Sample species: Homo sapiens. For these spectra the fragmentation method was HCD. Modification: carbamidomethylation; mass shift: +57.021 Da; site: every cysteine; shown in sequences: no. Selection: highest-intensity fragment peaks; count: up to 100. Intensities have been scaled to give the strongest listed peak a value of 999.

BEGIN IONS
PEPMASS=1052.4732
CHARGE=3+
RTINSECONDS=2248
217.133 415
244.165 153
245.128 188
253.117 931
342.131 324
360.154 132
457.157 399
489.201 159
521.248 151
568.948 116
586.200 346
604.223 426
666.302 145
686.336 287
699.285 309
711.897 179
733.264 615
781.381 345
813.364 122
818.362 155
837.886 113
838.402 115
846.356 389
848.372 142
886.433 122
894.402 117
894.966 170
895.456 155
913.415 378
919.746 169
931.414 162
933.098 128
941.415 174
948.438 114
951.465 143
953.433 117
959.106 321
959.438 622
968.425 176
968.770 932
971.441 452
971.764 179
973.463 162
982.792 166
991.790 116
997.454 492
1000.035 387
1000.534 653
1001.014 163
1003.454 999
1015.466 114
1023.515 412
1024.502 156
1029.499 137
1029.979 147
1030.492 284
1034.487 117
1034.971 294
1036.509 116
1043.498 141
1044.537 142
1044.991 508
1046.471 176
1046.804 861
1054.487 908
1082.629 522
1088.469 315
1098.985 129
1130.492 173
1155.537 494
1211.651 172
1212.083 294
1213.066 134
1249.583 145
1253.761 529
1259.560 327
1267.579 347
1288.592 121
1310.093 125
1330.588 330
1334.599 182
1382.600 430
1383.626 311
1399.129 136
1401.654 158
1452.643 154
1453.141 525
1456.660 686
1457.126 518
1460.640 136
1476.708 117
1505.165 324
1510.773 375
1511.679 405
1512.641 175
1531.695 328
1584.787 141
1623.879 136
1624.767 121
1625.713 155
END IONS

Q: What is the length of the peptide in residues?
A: It has 27 residues.

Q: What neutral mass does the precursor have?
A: The value is 3154.398 Da, the product of (m/z − 1.00728) and 3.

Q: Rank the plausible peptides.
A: FPDEDEILEKDEALEDEDNKKDDGISF
Assignment confidence: 0.99

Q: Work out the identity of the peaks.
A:
217.133	a2
245.128	b2
253.117	y2
342.131	int(PDE)
360.154	b3
457.157	int(PDED)
489.201	b4
586.200	int(PDEDE)
604.223	b5
666.302	b11++
699.285	int(PDEDEI)
733.264	b6
781.381	y7
846.356	b7
848.372	y15++
941.415	b8-H2O
959.438	b8
1003.454	y26+++
1023.515	y9
1034.487	y18++
1046.471	prec-H2O+++
1046.804	prec-NH3+++
1088.469	b9
1098.985	y19++
1155.537	y20++
1212.083	y21++
1249.583	y11-H2O
1267.579	y11
1382.600	y12
1460.640	b12
1511.679	y13
1531.695	b13